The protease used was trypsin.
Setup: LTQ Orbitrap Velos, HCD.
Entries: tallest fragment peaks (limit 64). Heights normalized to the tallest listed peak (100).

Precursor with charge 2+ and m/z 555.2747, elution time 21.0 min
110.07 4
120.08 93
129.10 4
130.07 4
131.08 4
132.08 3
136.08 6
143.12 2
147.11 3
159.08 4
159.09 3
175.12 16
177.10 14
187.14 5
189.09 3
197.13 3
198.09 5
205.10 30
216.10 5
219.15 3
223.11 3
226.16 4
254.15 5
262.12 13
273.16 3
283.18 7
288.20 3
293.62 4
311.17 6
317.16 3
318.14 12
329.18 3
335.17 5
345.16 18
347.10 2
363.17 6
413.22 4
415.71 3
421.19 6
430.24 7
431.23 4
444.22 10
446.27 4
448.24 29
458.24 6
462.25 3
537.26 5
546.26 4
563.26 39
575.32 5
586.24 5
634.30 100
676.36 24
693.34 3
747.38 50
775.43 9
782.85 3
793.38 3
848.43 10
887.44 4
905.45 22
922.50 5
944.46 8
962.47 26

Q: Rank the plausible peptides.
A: FGGTLADC[+57.0215]IR
ID confidence: 0.99
Also possible: -

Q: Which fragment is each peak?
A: 120.08 imm(F), 131.08 internal GT-28, 159.08 internal GT, 175.12 y1, 177.10 a2, 198.09 internal GGT-18, 205.10 b2, 216.10 internal GGT, 262.12 b3, 288.20 y2, 329.18 internal GGTL, 335.17 a4, 345.16 b4-18, 347.10 internal ADC[+57.0215], 363.17 b4, 415.71 y7-18^2, 444.22 y8-18^2, 448.24 y3, 458.24 b5-18, 563.26 y4, 634.30 y5, 747.38 y6, 848.43 y7, 887.44 y8-18, 905.45 y8, 944.46 y9-18, 962.47 y9

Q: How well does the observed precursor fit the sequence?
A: Calculation gives m/z 555.2740, hence an error of +1.2 ppm.

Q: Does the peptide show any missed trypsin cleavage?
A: No missed cleavages.

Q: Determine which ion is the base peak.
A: The signal at m/z 634.30 corresponds to y5, namely the last 5 residues (ADCIR), charge 1+.

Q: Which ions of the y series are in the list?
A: y1, y2, y3, y4, y5, y6, y7, y8 and y9.